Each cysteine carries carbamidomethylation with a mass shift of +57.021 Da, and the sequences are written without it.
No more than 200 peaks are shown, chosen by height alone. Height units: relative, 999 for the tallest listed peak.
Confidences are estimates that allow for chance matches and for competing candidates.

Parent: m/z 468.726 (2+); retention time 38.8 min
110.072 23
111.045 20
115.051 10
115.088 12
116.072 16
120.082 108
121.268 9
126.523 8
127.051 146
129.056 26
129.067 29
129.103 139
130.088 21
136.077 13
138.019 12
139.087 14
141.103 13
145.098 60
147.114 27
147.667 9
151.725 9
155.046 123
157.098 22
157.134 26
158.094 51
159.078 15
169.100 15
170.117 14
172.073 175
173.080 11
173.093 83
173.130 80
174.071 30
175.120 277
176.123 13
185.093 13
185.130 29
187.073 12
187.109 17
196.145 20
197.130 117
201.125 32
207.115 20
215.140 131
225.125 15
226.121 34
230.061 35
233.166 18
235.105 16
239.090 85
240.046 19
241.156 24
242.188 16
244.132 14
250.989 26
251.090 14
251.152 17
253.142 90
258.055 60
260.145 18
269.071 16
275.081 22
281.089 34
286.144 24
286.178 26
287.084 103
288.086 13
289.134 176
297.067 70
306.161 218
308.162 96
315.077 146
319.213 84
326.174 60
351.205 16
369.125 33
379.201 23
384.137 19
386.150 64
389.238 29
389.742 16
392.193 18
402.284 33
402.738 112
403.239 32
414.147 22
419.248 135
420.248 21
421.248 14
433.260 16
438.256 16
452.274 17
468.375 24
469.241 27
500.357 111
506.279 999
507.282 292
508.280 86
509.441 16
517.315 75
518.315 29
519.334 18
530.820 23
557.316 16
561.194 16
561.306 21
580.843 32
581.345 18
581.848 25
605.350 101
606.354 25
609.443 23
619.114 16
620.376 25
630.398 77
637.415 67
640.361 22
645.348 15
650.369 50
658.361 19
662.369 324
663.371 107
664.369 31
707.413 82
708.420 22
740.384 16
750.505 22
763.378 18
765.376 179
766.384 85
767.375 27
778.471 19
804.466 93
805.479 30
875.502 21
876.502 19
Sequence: NCGVSIMR (0.99)
Theoretical neutral mass: 935.4317 Da
Intensity explained: 40%
Backbone bonds with an ion: 6 of 7
Protein match: Uracil phosphoribosyltransferase homolog (UPRT, Q96BW1)
Residues: 179-186
Residues whose order the peaks leave open: N1-C2
Peak identities: 506.28 y4 | 662.37 y6 | 507.28 y4 isotope | 175.12 y1 | 306.16 y2 | 289.13 y2-NH3 | 315.08 b3-NH3 | 419.25 y3 | 663.37 y6 isotope | 605.35 y5 | 258.06 b2-NH3 | 158.09 y1-NH3 | 226.12 internal-GVS-H2O | 664.37 y6 2nd isotope | 606.35 y5 isotope | 275.08 b2 | 414.15 b4-NH3 | 420.25 y3 isotope | 645.35 y6-NH3 | 244.13 internal-GVS | 176.12 y1 isotope

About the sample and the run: Species sampled: Homo sapiens. Method used for fragmentation: HCD.